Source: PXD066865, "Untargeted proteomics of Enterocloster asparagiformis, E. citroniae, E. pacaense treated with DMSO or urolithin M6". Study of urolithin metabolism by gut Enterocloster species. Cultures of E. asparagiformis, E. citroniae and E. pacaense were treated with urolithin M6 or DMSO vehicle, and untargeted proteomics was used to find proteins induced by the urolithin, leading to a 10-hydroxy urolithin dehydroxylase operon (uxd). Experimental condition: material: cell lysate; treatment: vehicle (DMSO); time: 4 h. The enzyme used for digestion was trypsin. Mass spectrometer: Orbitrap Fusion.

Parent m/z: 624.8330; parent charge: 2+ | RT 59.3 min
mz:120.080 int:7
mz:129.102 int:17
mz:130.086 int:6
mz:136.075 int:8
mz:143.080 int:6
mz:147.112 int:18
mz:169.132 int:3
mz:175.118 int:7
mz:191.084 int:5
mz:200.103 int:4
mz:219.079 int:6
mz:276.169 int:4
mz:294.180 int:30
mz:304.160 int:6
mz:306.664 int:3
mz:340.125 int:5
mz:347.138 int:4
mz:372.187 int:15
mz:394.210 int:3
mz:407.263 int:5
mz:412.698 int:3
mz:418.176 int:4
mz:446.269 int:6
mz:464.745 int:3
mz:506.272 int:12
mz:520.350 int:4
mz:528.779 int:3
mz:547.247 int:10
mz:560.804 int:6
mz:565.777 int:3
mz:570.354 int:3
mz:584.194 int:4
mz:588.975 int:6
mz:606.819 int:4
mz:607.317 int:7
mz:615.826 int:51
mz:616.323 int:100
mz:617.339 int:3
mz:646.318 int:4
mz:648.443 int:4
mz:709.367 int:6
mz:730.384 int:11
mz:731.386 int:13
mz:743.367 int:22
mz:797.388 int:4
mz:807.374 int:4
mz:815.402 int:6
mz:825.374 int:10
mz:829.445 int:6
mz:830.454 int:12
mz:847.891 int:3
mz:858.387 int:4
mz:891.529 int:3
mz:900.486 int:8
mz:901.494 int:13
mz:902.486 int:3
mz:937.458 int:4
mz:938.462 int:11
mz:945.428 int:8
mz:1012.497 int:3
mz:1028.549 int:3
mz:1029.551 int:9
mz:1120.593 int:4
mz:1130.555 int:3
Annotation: 147.112 (y1 +K) | 294.180 (y2 +F) | 407.263 (y3 +I) | 520.350 (y4 +L) | 648.443 (y5 +K) | 891.529 (y7 +NE) | 446.269 (y7++) | 1120.593 (y10 +GGD) | 560.804 (y10++) | 129.102 (y1-H2O) | 130.086 (y1-NH3) | 276.169 (y2-H2O) | 340.125 (b4-H2O) | 584.194 (b6-NH3) | 825.374 (b8-NH3) | 412.698 (b8-H2O++) | 937.458 (b9-H2O) | 938.462 (b9-NH3) | 615.826 (parent-H2O++) | 616.323 (parent-NH3++) | 372.187 (int. NEK) | 120.080 (immonium F)
Top hit: QGGDNEKLIFK
ID confidence: very high
Modifications: none
Formula: C55H89N15O18
Theoretical neutral mass: 1247.6510 Da
Precursor mass error: +0.4 ppm
Explained intensity: 55%
Bonds covered: 7 of 10
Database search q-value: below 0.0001
Neutral mass: 1247.651 Da
Apparently also in the isolation window: YKDHGTIISDPVQDER (3+), giving 175.118 (y1) | 304.160 (y2) | 547.247 (y4) | 646.318 (y5) | 743.367 (y6) | 815.402 (b7) | 945.428 (y8)